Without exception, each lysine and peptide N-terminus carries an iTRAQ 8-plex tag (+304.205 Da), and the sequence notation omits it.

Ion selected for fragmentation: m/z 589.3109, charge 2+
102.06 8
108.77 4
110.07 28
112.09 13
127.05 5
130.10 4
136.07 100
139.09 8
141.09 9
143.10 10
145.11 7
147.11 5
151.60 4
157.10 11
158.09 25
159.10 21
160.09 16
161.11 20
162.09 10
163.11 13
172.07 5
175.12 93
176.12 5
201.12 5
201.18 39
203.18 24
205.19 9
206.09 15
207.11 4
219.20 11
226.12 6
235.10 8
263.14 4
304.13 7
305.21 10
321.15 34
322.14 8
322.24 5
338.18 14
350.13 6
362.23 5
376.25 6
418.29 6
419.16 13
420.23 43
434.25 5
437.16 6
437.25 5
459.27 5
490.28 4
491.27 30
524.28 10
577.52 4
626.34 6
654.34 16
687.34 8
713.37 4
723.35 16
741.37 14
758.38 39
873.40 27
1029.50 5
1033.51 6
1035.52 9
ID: DAYSVYR
Posterior probability: 99%
Next best: none
Mods: only the fixed ones | Molecular formula: C46[13C]7H80N13[15N]O16 | Theoretical neutral mass: 1176.6082 Da | Error: -0.8 ppm | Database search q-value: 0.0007 | From protein: Uncharacterized protein (PTTT1_LOCUS7365, A0A8J9WZM7) | Protein positions: 196-202 | Precursor neutral mass: 1176.607 Da | Order taken from the database: none
Assigned peaks: 175.12 (y1) | 338.18 (y2) | 437.25 (y3) | 524.28 (y4) | 687.34 (y5) | 758.38 (y6) | 420.23 (b1) | 491.27 (b2) | 654.34 (b3) | 741.37 (b4) | 158.09 (y1-NH3) | 321.15 (y2-NH3) | 723.35 (b4-H2O) | 626.34 (a3) | 713.37 (a4) | 235.10 (int. AY) | 263.14 (int. VY) | 322.14 (int. AYS) | 112.09 (immonium R-NH3) | 136.07 (immonium Y) | 305.21 (tag ion)

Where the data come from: Sample organism: Phaeodactylum tricornutum. Sample details: material: cells. Enzymatic digestion was performed using trypsin. The instrument was LTQ Orbitrap Velos.